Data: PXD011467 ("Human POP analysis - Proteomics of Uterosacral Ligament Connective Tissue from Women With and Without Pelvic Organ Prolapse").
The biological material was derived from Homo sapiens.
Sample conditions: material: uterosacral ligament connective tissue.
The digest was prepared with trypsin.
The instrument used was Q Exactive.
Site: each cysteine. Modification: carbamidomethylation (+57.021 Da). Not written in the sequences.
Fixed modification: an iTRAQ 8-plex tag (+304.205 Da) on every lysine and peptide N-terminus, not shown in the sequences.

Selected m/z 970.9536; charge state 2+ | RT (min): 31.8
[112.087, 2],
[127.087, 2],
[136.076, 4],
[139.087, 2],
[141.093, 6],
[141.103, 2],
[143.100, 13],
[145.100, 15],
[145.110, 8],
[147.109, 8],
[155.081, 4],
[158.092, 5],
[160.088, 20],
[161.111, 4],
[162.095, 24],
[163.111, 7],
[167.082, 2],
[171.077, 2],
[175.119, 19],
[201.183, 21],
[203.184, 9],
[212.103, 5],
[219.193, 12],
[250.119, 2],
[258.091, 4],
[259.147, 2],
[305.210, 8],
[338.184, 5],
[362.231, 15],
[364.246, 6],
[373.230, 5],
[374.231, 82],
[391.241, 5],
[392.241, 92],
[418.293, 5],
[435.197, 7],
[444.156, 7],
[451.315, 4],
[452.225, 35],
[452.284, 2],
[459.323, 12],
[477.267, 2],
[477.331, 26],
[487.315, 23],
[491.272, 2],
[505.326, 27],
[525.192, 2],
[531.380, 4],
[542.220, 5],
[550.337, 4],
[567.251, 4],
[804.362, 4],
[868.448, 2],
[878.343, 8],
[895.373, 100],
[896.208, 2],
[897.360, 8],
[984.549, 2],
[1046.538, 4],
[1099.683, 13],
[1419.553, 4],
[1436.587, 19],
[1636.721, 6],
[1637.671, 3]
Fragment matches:
  112.087 imm. R-NH3
  136.076 imm. Y
  158.092 y1-NH3
  175.119 y1
  212.103 int. PN
  258.091 int. PC
  338.184 y2
  364.246 a1
  392.241 b1
  435.197 y3-NH3
  444.156 int. DPCA
  452.225 y3
  477.331 a2
  487.315 b2-H2O
  505.326 b2
  542.220 int. PNTND
  567.251 y4
  878.343 y7-NH3
  895.373 y7
  1046.538 b7
  1419.553 y12-NH3
  1436.587 y12
Best hit: SIPNTNDPCADNYR
How sure: 0.99
PTMs: only the fixed ones
Molecular formula: C73[13C]7H125N24[15N]O29S
Theoretical neutral mass: 1939.9001 Da
Precursor error: -3.8 ppm
Cleavages seen: 7 of 13
Source protein: Mast cell carboxypeptidase A (CPA3, P15088)
Residues: 260-273
Species: Homo sapiens
Precursor neutral mass: 1939.893 Da
Specificity: one end was not made by the enzyme
Order taken from the database: P3-D7, P8-A10